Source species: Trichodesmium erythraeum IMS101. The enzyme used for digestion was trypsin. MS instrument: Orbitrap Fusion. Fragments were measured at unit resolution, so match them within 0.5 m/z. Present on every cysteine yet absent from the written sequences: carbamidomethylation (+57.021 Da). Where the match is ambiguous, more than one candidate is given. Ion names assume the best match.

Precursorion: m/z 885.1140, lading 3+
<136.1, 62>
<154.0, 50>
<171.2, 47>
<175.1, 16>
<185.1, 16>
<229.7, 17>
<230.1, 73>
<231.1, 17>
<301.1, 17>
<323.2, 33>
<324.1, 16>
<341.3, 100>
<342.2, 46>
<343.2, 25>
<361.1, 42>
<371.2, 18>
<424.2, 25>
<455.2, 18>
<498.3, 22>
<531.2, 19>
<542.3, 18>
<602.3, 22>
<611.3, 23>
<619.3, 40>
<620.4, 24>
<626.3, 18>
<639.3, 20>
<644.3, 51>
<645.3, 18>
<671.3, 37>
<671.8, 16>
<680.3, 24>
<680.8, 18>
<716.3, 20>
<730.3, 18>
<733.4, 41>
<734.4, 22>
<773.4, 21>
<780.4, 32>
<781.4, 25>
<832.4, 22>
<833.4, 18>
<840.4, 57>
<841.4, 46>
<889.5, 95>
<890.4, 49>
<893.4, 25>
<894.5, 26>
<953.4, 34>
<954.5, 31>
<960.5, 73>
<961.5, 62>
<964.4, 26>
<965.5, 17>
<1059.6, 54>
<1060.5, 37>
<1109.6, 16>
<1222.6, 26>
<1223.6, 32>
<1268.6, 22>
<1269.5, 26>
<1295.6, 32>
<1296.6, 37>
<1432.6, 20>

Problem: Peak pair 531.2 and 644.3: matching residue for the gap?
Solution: Between the peaks lies a gap of 113.1, matching leucine or isoleucine (L/I), for which the residue mass is 113.1.

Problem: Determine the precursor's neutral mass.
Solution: 2652.320 Da, found by subtracting 1.00728 from the m/z and multiplying the difference by 3.

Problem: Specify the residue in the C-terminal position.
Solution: Arginine, symbol R.

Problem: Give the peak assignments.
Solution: 136.1 = imm. Y | 175.1 = y1 | 301.1 = b2 | 371.2 = b6²⁺ | 531.2 = b4 | 619.3 = y5 | 644.3 = b5 | 645.3 = b5 13C | 716.3 = b12²⁺ or y6-NH3 | 733.4 = y6 | 734.4 = y6 13C | 832.4 = y7 | 840.4 = b7 | 889.5 = y8 | 890.4 = y8 13C | 953.4 = b8 | 960.5 = y9 | 1059.6 = y10 | 1060.5 = y10 13C | 1222.6 = y11 | 1268.6 = b11

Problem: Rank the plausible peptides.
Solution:
1. HYTELPVIEEGYYVAGVNPFLSR: almost certain, 99%

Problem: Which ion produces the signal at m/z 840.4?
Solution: The m/z 840.4 peak is b7, meaning the first 7 residues (HYTELPV), charge 1+.

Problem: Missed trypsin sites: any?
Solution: Missed sites: 0.

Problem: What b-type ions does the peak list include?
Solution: b2, b4, b5, b6, b7, b8 and b11.

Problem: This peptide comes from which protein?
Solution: Light-independent protochlorophyllide reductase subunit N (chlN, Q115L3), residues 233 to 255.